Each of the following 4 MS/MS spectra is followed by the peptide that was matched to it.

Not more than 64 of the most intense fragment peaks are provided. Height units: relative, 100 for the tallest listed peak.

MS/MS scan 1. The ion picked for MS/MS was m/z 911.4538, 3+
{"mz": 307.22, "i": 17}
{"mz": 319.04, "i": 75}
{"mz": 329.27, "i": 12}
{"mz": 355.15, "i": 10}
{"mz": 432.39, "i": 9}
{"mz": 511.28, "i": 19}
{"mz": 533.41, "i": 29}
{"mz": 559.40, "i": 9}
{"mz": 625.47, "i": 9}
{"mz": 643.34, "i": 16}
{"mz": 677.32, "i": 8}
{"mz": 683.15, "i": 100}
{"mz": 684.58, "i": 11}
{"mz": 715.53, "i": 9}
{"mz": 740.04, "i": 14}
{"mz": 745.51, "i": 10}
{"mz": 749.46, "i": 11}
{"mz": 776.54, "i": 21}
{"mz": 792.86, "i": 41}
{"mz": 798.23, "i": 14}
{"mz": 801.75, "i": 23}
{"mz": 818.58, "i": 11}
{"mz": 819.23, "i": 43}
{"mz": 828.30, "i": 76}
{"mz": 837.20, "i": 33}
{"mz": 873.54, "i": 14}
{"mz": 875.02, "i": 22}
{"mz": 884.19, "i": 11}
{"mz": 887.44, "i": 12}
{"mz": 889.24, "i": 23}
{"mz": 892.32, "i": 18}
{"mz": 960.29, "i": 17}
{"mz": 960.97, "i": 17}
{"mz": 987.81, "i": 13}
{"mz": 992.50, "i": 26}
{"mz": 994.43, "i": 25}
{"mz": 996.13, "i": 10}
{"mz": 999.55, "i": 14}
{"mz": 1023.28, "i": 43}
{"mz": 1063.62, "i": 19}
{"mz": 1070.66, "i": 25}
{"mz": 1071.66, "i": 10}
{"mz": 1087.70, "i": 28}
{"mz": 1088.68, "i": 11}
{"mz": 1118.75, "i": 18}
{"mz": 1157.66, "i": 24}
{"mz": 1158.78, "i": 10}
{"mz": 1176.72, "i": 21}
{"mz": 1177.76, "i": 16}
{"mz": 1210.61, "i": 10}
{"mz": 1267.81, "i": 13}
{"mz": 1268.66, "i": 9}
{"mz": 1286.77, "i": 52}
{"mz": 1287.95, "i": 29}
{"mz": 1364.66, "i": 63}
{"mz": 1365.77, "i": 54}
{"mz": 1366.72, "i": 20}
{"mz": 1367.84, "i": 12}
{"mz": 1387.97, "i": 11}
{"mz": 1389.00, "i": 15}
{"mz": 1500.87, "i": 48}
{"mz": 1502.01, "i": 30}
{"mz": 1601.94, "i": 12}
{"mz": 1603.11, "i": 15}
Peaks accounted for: b17^2+ at 684.58 | b21^2+ at 798.23 | b12 at 828.30 | y31^3+ at 873.54 | b24-18^2+ at 875.02 | b24^2+ or y19^2+ at 884.19 | y10-17 at 1063.62 | y12-18 at 1176.72 | y12-18 13C at 1177.76
Suggested sequence: NGGGGGGGGSGLHC[Carbamidomethyl]AGNGGGGGGGPRVVRIVK (90%)
Matched intensity: 14%
Residues whose order the peaks leave open: G2-L12, H13-N17, G22-K32

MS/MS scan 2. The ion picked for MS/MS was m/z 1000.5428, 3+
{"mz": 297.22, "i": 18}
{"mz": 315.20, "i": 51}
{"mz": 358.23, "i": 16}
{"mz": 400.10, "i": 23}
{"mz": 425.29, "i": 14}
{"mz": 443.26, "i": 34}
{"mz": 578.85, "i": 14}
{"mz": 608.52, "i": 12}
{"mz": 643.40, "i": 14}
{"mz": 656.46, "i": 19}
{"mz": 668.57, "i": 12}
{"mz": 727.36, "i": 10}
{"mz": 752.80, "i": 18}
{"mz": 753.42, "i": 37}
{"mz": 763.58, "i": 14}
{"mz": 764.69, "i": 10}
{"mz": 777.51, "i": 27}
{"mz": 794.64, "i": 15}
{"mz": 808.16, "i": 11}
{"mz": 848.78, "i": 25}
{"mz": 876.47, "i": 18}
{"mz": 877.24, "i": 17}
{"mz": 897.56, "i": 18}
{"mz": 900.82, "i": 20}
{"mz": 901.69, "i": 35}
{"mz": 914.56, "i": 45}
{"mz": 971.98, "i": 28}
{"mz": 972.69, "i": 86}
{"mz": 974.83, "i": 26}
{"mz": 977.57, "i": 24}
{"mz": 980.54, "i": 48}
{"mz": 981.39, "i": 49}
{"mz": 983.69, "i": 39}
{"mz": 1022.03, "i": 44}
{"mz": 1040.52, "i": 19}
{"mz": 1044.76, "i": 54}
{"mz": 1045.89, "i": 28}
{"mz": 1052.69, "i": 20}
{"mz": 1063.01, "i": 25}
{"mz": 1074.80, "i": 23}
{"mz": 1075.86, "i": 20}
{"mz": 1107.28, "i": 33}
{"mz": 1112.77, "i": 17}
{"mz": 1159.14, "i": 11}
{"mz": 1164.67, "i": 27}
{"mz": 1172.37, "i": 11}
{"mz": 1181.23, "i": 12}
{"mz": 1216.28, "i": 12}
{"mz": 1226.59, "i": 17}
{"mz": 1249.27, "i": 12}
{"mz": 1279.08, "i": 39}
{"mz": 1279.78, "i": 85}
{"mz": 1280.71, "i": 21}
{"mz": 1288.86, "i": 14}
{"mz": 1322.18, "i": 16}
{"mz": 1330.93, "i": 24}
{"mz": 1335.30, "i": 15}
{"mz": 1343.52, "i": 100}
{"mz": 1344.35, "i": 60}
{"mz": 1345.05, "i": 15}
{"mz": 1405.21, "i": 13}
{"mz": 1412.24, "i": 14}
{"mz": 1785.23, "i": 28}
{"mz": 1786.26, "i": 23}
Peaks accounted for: y3-18 at 297.22 | y3 at 315.20 | y4-18 at 425.29 | y4 at 443.26 | y10^2+ at 608.52 | b12^2+ at 643.40 | b14-18^2+ at 727.36 | b7 at 777.51 | b8 at 876.47 | y19^2+ at 1063.01 | b10 at 1074.80 | b10 13C at 1075.86 | y21-18^2+ at 1181.23 | b23^2+ at 1279.08 | y11 at 1330.93 | b24^2+ at 1343.52
Suggested sequence: LTGMAFRVPTPNVSVVDLTC[Carbamidomethyl]RLEKPAK (90%)
Matched intensity: 26%
Residues whose order the peaks leave open: L1-R7, P9-T10, P11-N12, V13-V16, L18-E23, P25-K27

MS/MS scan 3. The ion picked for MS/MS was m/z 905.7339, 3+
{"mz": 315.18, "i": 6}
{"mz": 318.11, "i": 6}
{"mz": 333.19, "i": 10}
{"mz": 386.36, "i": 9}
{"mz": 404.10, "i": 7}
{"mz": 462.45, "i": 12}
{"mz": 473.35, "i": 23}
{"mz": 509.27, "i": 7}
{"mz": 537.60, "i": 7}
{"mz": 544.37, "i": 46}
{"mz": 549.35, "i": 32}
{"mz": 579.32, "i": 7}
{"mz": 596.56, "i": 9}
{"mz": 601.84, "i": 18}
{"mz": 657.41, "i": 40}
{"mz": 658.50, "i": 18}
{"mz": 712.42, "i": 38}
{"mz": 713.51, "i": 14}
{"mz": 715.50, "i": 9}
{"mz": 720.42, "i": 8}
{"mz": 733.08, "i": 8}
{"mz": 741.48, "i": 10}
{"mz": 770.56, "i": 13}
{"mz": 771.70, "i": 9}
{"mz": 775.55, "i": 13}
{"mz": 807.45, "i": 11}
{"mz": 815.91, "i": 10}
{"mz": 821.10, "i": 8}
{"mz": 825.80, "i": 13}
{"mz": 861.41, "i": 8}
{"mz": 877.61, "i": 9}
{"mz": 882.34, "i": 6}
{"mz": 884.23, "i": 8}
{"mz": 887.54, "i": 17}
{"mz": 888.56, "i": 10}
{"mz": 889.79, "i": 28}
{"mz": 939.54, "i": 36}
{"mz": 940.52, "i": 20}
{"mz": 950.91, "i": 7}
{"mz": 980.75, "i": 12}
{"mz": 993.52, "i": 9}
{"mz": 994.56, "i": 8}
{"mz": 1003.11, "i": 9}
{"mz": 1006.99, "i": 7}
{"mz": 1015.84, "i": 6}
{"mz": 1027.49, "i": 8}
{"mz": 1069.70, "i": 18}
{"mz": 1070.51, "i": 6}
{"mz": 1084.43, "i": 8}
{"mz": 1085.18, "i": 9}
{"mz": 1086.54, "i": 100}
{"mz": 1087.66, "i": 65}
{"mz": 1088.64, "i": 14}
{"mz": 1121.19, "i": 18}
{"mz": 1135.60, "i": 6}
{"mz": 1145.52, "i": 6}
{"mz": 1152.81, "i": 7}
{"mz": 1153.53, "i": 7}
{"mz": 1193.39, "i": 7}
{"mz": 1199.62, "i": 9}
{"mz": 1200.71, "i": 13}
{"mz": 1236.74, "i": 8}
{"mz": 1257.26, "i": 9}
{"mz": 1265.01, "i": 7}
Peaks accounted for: y3 at 333.19 | y4 at 462.45 | y5 at 549.35 | y6 at 712.42 | y6 13C at 713.51 | b6 at 775.55 | y7 at 825.80 | y8 at 939.54 | y8 13C at 940.52 | y9-17 at 1069.70 | y9-17 13C at 1070.51 | y9 at 1086.54 | y9 13C at 1087.66 | b9-18 at 1135.60 | b9 at 1153.53 | y10 at 1199.62
Suggested sequence: NEKC[Carbamidomethyl]NENYTTDFIFNLYSEEGK (99%)
Matched intensity: 42%
Residues whose order the peaks leave open: N1-E6, N7-T9, T10-F12, E20-K22

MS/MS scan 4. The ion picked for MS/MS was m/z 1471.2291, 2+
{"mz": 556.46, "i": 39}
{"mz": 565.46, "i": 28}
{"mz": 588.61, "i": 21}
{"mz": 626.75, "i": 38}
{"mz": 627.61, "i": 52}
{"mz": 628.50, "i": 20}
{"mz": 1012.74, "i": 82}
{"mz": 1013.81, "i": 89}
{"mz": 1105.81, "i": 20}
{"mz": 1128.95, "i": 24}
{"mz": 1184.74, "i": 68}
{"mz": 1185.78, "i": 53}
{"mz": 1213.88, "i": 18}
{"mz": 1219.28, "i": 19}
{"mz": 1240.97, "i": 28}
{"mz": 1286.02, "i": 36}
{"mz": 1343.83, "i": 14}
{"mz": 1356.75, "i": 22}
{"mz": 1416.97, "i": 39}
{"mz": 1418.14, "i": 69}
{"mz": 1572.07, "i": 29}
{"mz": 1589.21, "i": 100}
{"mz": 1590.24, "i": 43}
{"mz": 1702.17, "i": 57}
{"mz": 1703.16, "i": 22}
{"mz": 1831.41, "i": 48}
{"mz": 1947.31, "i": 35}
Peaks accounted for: y5 at 556.46 | y6 at 627.61 | y6 13C at 628.50 | y10 at 1012.74 | y12 at 1184.74 | y12 13C at 1185.78 | y23^2+ at 1219.28 | b10 at 1240.97 | y13 at 1286.02 | y14 at 1416.97 | y16-17 at 1572.07 | y16 at 1589.21 | y16 13C at 1590.24 | y17 at 1702.17 | y17 13C at 1703.16 | y18 at 1831.41
Suggested sequence: IVEYLQSYDEITAMTGDGVNDAPALKK (90%)
Matched intensity: 66%
Residues whose order the peaks leave open: I1-Y4, L5-D9, T12-A13, G16-D17, G18-D21, P23-K27

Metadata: Digestion: trypsin. Fragment tolerance: 0.5 m/z.